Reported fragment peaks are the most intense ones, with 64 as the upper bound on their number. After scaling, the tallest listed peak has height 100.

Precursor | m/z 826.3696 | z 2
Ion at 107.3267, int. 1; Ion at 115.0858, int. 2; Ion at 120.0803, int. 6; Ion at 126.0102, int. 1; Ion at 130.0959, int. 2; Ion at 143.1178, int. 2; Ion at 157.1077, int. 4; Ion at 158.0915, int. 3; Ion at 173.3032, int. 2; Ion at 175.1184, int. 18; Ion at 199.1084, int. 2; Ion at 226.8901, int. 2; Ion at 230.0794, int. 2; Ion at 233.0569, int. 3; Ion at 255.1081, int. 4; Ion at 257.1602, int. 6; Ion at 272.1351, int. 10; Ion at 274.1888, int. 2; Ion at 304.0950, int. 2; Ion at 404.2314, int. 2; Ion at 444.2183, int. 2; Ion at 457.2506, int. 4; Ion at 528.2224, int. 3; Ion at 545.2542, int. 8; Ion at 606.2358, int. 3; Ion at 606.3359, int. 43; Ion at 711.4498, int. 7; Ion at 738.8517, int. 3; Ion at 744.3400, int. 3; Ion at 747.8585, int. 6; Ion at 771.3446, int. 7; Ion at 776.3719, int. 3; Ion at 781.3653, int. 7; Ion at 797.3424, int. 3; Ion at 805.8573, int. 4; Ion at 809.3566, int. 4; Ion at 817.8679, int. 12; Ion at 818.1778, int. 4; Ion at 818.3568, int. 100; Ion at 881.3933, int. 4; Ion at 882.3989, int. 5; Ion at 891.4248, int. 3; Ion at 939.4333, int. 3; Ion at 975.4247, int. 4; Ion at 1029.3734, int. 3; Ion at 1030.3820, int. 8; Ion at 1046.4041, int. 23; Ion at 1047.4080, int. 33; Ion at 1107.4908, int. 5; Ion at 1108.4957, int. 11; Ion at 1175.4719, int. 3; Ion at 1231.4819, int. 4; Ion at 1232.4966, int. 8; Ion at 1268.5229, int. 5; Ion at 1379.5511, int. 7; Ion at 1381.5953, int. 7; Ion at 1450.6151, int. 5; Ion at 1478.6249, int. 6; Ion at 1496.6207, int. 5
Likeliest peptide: RDIC[+57.0215]PEC[+57.0215]DGAGFVR
Estimated probability: 0.99
Other possibilities: nothing close
PTMs: carbamidomethylation on C4 and carbamidomethylation on C7 | Calculated monoisotopic mass: 1650.7243 Da | Precursor error: +0.2 ppm | Backbone bonds with an ion: 7 of 13 | Stretches of unproven order: R1-D2, I3-C4, P5-E6, C7-D8, G9-G11
Ions assigned:
120.0803 immonium F
157.1077 y1-H2O
158.0915 y1-NH3
175.1184 y1
255.1081 b2-NH3
257.1602 y2-NH3
272.1351 b2
274.1888 y2
404.2314 y3-NH3
528.2224 b4-NH3
545.2542 b4
606.3359 y6
771.3446 b6
881.3933 y8
1029.3734 b8-NH3
1046.4041 b8
1107.4908 y10
1231.4819 b11

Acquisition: Sample from Lathyrus oleraceus. Pea chloroplasts were lysed, and membranes were separated on discontinuous then continuous sucrose gradients. Fractions were TCA-precipitated, gel-loaded and digested in-gel with trypsin. Peptides were run by nano-LC-MS/MS on a CSH C18 column with an Orbitrap Eclipse and searched with Mascot. Experimental condition: material: chloroplast membrane fraction; extract: sucrose gradient membrane fraction, in-gel tryptic digest. The digestion used trypsin. Acquisition was done on Orbitrap Eclipse.